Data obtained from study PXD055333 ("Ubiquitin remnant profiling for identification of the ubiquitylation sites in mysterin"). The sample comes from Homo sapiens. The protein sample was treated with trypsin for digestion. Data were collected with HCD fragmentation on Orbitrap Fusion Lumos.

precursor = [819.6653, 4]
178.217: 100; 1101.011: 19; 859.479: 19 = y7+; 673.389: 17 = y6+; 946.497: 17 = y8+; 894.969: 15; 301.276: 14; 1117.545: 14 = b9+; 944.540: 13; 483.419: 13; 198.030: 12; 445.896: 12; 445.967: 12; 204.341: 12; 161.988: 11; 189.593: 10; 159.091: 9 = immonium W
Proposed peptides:
* LGAK[+114.0429]EDFLEIQNHPFFESLSWADLVQK - 0.60
Precursor neutral mass: 3274.632 Da